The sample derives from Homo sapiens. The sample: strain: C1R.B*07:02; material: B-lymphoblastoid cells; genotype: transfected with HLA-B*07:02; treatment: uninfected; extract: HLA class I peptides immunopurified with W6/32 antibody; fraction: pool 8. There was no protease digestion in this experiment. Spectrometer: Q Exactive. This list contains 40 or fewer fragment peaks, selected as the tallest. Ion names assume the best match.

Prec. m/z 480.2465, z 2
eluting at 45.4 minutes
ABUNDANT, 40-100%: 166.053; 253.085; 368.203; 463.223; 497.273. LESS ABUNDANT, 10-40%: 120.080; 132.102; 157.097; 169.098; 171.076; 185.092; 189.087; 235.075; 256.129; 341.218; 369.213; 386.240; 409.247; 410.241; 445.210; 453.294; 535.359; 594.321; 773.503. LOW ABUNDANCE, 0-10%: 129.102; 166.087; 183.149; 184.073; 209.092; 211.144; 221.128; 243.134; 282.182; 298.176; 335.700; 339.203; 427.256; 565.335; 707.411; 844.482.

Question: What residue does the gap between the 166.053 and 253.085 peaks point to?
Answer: It works out to 87.032, which fits serine (S) (residue mass 87.032).

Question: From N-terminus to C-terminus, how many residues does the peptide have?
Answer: 9 residues.

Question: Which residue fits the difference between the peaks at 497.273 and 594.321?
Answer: The distance between the peaks is 97.048, which fits the residue mass of proline (P), 97.053.

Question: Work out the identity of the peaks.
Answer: 166.05 -> y1 +M(ox); 253.09 -> y2 +S; 463.22 -> y4 +PL; 185.09 -> b2 +SP; 256.13 -> b3 +A; 369.21 -> b4 +L; 497.27 -> b5 +Q; 594.32 -> b6 +P; 707.41 -> b7 +L; 189.09 -> y2-CH4SO; 235.08 -> y2-H2O; 445.21 -> y4-H2O; 157.10 -> a2; 341.22 -> a4; 169.10 -> int. PA; 183.15 -> int. PL-CO; 211.14 -> int. PL; 282.18 -> int. PAL; 298.18 -> int. PLS; 339.20 -> int. LQP; 410.24 -> int. PALQ

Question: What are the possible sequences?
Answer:
#1 SPALQPLSM(ox)	99%